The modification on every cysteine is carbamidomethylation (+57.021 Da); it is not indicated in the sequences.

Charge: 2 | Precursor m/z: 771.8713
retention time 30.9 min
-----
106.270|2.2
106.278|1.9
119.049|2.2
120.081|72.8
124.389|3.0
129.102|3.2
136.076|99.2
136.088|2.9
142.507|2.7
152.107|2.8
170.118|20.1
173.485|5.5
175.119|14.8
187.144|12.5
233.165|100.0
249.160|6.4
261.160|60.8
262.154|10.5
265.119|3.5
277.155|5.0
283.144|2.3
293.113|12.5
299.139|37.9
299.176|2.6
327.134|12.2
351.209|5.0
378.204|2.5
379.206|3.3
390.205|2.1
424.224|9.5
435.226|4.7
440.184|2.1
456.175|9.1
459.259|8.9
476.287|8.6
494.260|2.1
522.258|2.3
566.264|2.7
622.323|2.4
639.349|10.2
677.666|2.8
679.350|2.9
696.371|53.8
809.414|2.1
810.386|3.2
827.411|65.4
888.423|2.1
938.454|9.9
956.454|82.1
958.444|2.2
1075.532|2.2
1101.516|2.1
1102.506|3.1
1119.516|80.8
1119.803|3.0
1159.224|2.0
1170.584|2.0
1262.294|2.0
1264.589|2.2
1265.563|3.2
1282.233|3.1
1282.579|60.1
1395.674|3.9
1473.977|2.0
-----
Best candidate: FLYYEMGYK[hydroxyisobutyryl]SR - very likely
Modified residues: hydroxyisobutyrylation on K9 | Precursor error: +3.6 ppm | Bond coverage: 10 of 10 | From protein: Glycerol-3-phosphate dehydrogenase, mitochondrial (Gpd2, Q64521) | Position in protein: 598-608 | Precursor neutral mass: 1541.728 Da
Assignments:
-----
106.270|2.2 ?
106.278|1.9 ?
119.049|2.2 ?
120.081|72.8 Imm-F
124.389|3.0 ?
129.102|3.2 ?
136.076|99.2 Imm-Y
136.088|2.9 ?
142.507|2.7 ?
152.107|2.8 ?
170.118|20.1 ?
173.485|5.5 ?
175.119|14.8 y1
187.144|12.5 ?
233.165|100.0 a2
249.160|6.4 internal LY-28
261.160|60.8 b2
262.154|10.5 y2
265.119|3.5 internal YE-28
277.155|5.0 internal LY
283.144|2.3 ?
293.113|12.5 internal YE
299.139|37.9 internal YY-28
299.176|2.6 ?
327.134|12.2 internal YY
351.209|5.0 ?
378.204|2.5 internal YK[hydroxyisobutyryl]
379.206|3.3 ?
390.205|2.1 ?
424.224|9.5 b3
435.226|4.7 internal GYK[hydroxyisobutyryl]
440.184|2.1 ?
456.175|9.1 internal YYE
459.259|8.9 y3-17
476.287|8.6 y3
494.260|2.1 ?
522.258|2.3 internal GYK[hydroxyisobutyryl]S
566.264|2.7 internal MGYK[hydroxyisobutyryl]
622.323|2.4 y4-17
639.349|10.2 y4
677.666|2.8 ?
679.350|2.9 y5-17
696.371|53.8 y5
809.414|2.1 ?
810.386|3.2 y6-17
827.411|65.4 y6
888.423|2.1 ?
938.454|9.9 ?
956.454|82.1 y7
958.444|2.2 ?
1075.532|2.2 ?
1101.516|2.1 y8-18
1102.506|3.1 ?
1119.516|80.8 y8
1119.803|3.0 ?
1159.224|2.0 ?
1170.584|2.0 ?
1262.294|2.0 ?
1264.589|2.2 ?
1265.563|3.2 y9-17
1282.233|3.1 ?
1282.579|60.1 y9
1395.674|3.9 y10
1473.977|2.0 ?
-----

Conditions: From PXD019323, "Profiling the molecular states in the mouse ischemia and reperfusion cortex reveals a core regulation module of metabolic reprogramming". Sample species: Mus musculus. Protein cleavage by trypsin. Tandem mass spectra were obtained on Q Exactive Plus by means of HCD fragmentation.